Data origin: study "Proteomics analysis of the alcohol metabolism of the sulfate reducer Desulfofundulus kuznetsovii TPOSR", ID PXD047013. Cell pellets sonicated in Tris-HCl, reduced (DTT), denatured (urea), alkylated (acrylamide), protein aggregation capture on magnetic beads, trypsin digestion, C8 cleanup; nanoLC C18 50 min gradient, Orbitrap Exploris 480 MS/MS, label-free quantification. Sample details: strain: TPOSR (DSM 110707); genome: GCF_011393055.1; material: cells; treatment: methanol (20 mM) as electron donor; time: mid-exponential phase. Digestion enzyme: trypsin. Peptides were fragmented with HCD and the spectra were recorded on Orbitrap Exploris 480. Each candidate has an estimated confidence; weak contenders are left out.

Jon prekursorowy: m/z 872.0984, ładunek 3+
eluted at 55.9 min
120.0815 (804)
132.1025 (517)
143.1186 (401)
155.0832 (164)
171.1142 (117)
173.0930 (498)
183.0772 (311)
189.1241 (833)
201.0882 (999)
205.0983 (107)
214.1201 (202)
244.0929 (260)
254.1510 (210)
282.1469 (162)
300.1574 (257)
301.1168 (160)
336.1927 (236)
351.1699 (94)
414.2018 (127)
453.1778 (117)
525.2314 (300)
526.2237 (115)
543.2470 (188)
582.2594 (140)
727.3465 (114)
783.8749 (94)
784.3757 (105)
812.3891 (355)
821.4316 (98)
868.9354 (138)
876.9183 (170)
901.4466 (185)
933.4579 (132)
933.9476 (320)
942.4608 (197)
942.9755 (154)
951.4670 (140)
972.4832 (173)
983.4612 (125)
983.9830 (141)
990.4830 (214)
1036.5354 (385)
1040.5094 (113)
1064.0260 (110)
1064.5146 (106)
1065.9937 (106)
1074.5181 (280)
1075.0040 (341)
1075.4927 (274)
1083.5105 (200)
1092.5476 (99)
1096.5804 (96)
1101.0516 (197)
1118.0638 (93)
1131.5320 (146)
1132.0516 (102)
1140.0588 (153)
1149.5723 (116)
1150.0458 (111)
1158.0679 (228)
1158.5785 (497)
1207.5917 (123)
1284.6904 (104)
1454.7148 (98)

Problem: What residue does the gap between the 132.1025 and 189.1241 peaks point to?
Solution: The interval measures 57.0216 and matches glycine (G), residue mass 57.0215.

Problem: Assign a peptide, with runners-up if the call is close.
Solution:
  EAVNEGLEMDLEKALAHEADLFGL: 99%

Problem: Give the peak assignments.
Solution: 132.10 is y1, 189.12 is y2, 336.19 is y3, 901.45 is y8, 972.48 is y9, 1284.69 is y12, 821.43 is y15^2, 951.47 is y17^2, 1036.54 is y19^2, 1101.05 is y20^2, 1158.07 is y21^2, 1207.59 is y22^2, 201.09 is b2, 300.16 is b3, 414.20 is b4, 543.25 is b5, 990.48 is b18^2, 1083.51 is b20^2, 1140.06 is b21^2, 171.11 is y2-H2O, 942.46 is y17-H2O^2, 942.98 is y17-NH3^2, 1092.55 is y20-NH3^2, 1149.57 is y21-NH3^2, 183.08 is b2-H2O, 282.15 is b3-H2O, 525.23 is b5-H2O, 526.22 is b5-NH3, 582.26 is b6-H2O, 1074.52 is b20-H2O^2, 1075.00 is b20-NH3^2, 1131.53 is b21-NH3^2, 173.09 is a2, 205.10 is internal FG, 214.12 is internal VN, 244.09 is internal NE, 301.12 is internal NEG, 453.18 is internal HEAD, 120.08 is immonium F, 1158.58 is y21^2 13C

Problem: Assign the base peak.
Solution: The ion at m/z 201.0882 is b2, corresponding to the first 2 residues (EA), charge 1+.

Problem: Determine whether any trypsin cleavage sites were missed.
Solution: 1 missed: after K13.